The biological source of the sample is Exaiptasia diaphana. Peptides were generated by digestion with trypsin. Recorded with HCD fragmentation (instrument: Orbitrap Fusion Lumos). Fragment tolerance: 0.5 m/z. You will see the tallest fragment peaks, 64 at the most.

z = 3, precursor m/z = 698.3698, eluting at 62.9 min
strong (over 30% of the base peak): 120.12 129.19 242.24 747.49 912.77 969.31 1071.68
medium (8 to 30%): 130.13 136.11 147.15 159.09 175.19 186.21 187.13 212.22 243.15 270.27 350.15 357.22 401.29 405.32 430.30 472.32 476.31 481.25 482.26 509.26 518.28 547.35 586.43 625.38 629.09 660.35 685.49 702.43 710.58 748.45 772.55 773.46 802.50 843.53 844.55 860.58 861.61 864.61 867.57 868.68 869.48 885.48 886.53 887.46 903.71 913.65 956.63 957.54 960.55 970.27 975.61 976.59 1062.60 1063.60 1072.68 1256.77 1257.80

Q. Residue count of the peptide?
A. It contains 19 residues.

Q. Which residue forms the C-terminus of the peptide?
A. It is arginine (R).

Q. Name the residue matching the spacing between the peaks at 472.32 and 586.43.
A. Delta = 114.11; match: asparagine (N) (residue mass 114.04).

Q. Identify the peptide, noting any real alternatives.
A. [Carbamidomethyl]-VLSSDDYGKDLASVNALLR
Assignment confidence: 85%
Other candidates: none in contention

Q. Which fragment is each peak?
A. 129.19 = a1+, 912.77 = y17++, 242.24 = a2+, 969.31 = y18++, 1071.68 = y10+, 772.55 = y7+, 843.53 = y8+, 1072.68 = y10+ M+1, 586.43 = y5+, 956.63 = y9+, 136.11 = imm. Y, 844.55 = y8+ M+1, 903.71 = b17++ or y17-H2O++, 1256.77 = y12+, 270.27 = b2+, 175.19 = y1+, 773.46 = y7+ M+1, 710.58 = y13++, 472.32 = y4+, 957.54 = y9+ M+1, 802.50 = b15-H2O++, 685.49 = y6+, 1257.80 = y12+ M+1, 357.22 = b3+, 629.09 = y12++, 401.29 = y3+

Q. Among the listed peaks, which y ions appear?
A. y1, y3, y4, y5, y6, y7, y8, y9, y10, y12, y13, y17 and y18.

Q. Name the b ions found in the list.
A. b2 and b3.

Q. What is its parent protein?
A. Spectrin alpha chain (A0A913XIN2), residues 281 to 299.